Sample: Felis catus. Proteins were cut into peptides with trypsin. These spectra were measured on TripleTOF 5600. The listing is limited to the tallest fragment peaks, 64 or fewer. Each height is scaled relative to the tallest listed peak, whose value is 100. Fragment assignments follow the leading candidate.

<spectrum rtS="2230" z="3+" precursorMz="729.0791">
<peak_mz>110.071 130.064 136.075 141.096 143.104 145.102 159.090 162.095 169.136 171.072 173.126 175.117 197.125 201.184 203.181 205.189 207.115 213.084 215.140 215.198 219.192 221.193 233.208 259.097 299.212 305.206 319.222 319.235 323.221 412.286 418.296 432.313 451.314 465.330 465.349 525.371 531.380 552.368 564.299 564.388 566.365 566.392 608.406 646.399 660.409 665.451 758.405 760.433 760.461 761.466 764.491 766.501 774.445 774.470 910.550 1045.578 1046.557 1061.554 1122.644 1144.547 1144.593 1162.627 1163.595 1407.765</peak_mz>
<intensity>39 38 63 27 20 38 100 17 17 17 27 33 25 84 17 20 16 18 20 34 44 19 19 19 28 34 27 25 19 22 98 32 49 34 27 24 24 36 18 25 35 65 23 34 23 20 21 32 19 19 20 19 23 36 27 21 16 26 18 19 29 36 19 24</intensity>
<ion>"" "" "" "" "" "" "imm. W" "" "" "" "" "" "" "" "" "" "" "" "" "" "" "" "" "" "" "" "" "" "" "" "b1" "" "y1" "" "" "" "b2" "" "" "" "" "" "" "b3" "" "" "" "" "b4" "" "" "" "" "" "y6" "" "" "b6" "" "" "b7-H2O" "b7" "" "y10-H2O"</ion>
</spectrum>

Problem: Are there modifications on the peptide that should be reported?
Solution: Yes. Modification entry: an iTRAQ 8-plex tag on the N-terminus and an iTRAQ 8-plex tag on K14.

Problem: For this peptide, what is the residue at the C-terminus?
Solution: K, lysine.

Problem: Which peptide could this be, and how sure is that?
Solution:
* [iTRAQ8plex]-LLDNWDTLASTLSK[iTRAQ8plex]	99%

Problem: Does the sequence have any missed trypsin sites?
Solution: The peptide contains none.

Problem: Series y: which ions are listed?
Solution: y1 and y6.

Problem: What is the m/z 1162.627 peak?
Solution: That peak, m/z 1162.627, is b7: the first 7 residues (LLDNWDT), charge 1+.

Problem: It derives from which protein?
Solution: Apolipoprotein A-I (APOA1, P15497, Bos taurus), residues 69 to 82.